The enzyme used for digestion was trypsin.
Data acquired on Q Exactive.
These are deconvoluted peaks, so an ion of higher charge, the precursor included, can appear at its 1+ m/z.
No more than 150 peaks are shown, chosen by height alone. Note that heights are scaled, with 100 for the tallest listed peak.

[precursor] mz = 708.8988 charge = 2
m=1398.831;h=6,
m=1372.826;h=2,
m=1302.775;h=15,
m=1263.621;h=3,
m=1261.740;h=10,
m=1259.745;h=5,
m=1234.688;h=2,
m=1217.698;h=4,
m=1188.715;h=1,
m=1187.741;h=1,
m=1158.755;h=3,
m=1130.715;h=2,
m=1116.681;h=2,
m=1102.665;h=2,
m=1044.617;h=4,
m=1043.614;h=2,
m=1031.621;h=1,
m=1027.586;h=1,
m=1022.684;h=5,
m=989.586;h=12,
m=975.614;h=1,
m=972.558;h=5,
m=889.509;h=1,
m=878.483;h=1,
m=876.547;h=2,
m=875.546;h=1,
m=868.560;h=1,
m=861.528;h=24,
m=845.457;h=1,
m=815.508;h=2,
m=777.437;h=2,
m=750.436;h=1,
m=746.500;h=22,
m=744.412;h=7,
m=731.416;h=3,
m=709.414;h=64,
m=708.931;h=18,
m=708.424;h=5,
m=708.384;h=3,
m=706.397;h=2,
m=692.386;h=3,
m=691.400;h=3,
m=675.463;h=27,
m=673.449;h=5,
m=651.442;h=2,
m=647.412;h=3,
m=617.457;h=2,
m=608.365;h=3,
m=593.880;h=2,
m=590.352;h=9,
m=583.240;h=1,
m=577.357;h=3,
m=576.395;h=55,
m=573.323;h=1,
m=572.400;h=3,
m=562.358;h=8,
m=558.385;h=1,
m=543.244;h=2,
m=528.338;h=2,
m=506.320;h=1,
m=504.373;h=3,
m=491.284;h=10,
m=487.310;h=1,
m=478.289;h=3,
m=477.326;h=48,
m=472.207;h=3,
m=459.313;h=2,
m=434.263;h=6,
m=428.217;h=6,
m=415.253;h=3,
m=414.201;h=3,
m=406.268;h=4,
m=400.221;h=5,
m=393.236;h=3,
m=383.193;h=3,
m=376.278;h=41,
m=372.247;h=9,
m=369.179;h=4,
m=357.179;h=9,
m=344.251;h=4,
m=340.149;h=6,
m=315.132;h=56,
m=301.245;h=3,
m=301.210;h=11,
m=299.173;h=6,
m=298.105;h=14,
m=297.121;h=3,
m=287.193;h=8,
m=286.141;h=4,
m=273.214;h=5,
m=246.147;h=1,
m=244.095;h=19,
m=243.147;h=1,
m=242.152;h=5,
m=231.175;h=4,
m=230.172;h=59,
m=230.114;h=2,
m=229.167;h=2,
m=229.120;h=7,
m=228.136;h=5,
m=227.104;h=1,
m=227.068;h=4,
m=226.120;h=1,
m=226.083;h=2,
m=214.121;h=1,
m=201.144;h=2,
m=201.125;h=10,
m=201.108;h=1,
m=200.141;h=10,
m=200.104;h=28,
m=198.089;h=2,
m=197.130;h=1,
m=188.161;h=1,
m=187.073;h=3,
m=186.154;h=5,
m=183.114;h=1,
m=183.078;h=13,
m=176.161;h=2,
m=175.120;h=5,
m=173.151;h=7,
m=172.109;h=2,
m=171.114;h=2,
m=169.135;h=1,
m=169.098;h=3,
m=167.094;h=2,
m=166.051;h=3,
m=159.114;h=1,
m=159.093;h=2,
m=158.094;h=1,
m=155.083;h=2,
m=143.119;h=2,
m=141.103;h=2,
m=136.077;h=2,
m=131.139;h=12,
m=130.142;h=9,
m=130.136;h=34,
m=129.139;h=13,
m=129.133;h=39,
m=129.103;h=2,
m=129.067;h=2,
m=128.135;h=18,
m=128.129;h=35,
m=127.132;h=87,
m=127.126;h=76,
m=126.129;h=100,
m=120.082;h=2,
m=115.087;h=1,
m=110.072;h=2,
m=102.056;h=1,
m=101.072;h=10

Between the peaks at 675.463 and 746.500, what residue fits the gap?
Here the gap is 71.037, a match for alanine (A) with its residue mass of 71.037.

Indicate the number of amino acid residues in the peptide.
Its length is 11 residues.

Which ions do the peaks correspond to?
376.278 = y1, 477.326 = y2, 576.395 = y3, 675.463 = y4, 746.500 = y5, 861.528 = y6, 989.586 = y7, 1102.665 = y8, 1217.698 = y9, 200.104 = b2, 315.132 = b3, 428.217 = b4, 459.313 = y2-18, 558.385 = y3-18, 972.558 = y7-17, 183.078 = b2-17, 297.121 = b3-18, 298.105 = b3-17, 172.109 = a2, 400.221 = a4, 143.119 = int. AV-28, 171.114 = int. AV, 183.114 = int. VT-18, 187.073 = int. DA, 201.125 = int. VT, 229.120 = int. DL, 242.152 = int. LQ, 244.095 = int. QD, 286.141 = int. DAV, 357.179 = int. QDL, 414.201 = int. QDAV, 472.207 = int. DLQD, 101.072 = imm(Q), 230.172 = cleaved tag, 126.129 = reporter ion, 127.126 = reporter ion, 127.132 = reporter ion, 128.129 = reporter ion, 128.135 = reporter ion, 129.133 = reporter ion, 129.139 = reporter ion, 130.136 = reporter ion, 130.142 = reporter ion, 131.139 = reporter ion, 201.108 = b2+i, 231.175 = cleaved tag+i

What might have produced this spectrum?
AQDLQDAVVTK(tmt), 99%